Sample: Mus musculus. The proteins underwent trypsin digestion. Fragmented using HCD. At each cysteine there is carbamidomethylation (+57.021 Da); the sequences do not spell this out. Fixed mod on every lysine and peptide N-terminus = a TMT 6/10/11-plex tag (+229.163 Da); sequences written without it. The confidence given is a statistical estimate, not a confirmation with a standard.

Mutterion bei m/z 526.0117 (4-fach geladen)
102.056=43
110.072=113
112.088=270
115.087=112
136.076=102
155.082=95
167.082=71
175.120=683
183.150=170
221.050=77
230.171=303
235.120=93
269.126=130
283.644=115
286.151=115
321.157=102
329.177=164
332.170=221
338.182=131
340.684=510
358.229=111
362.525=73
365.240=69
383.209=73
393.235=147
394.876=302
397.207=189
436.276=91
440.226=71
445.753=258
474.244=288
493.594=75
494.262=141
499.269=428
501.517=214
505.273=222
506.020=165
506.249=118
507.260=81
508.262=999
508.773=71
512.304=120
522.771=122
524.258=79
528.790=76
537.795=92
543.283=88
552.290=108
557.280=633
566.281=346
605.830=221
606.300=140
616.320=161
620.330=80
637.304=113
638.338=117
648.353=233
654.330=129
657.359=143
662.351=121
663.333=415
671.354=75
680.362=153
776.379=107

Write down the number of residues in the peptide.
Residues: 15.

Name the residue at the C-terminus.
Arginine, i.e. R.

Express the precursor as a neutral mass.
Neutral mass = 4 × (m/z − 1.00728) = 2100.018 Da.

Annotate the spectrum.
175.120 [y1] | 680.362 [y5] | 340.684 [y5^2+] | 445.753 [y7^2+] | 393.235 [b1] | 508.262 [b2] | 637.304 [b3] | 397.207 [b4^2+] | 474.244 [b6^2+] | 522.771 [b7^2+] | 566.281 [y4-NH3] | 283.644 [y4-NH3^2+] | 662.351 [y5-H2O] | 663.333 [y5-NH3] | 332.170 [y5-NH3^2+] | 528.790 [y9-H3PO4^2+] | 605.830 [y11-H3PO4^2+] | 776.379 [b4-NH3] | 557.280 [b8-H3PO4^2+] | 365.240 [a1] | 501.517 [parent-H3PO4^4+] | 155.082 [int PG] | 235.120 [int PH] | 286.151 [int ER] | 440.226 [int ERPG] | 506.249 [int PHRD] | 102.056 [imm. E] | 110.072 [imm. H] | 112.088 [imm. R-NH3] | 136.076 [imm. Y] | 230.171 [whole tag]

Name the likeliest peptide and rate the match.
YDERPGPS(ph)PLPHRDR
ID confidence: near certain
Alternatives: none in contention

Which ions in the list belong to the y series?
y1, y5 and y7.

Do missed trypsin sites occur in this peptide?
The missed-cleavage count is 1, with no cut after R13.

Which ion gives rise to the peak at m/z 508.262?
m/z 508.262 is assigned as b2, that is, the first 2 residues (YD), charge 1+.

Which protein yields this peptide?
U1 small nuclear ribonucleoprotein 70 kDa (Snrnp70, Q62376), residues 219 to 233.